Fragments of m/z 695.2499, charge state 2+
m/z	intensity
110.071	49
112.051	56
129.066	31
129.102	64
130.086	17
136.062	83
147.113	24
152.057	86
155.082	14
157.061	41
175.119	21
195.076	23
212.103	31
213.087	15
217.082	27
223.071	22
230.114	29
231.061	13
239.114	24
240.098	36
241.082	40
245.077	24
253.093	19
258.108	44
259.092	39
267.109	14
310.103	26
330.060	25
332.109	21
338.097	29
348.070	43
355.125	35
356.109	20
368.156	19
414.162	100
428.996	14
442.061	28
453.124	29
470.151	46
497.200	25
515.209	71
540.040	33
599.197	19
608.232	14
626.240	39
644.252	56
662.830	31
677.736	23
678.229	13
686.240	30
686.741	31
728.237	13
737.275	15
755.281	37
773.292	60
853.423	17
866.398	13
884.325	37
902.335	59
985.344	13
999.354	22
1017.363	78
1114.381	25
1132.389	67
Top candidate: (fo)-QTDDEEETHEE
How sure: 90%
Close rivals: none in contention
Calculated mass: 1388.4852 Da | Precursor mass error: +0.1 ppm | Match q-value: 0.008 | Organism: Mus musculus | Residues whose order the peaks leave open: H9-E11
Labelled peaks:
imm H	110.07
a1	129.07
b1	157.06
internal TD	217.08
a2	230.11
internal DD	231.06
internal TH	239.11
b2-H2O	240.10
b2-NH3	241.08
internal DE	245.08
b2	258.11
y2-H2O	259.09
internal HE	267.11
internal TDD	332.11
b3-H2O	355.13
b3-NH3	356.11
internal ETH	368.16
y3	414.16
b4-H2O	470.15
y4-H2O	497.20
y4	515.21
b5-H2O	599.20
y5-H2O	626.24
y5	644.25
parent-H2O(2+)	686.24
parent-NH3(2+)	686.74
b6-H2O	728.24
y6-H2O	755.28
y6	773.29
y7-H2O	884.33
y7	902.34
y8-H2O	999.35
y8	1017.36
y9-H2O	1114.38
y9	1132.39

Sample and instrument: Derived from Mus musculus. The study asks how SNAPIN promotes pancreatic beta cell growth. Flag-tagged SNAPIN or an empty vector was expressed in mouse Min6 beta cells and immunoprecipitated with Flag beads in triplicate, and the bound proteins were identified by LC-MS/MS to find SNAPIN-interacting proteins. The protease used was trypsin. Recorded with HCD fragmentation (instrument: Orbitrap Fusion Lumos).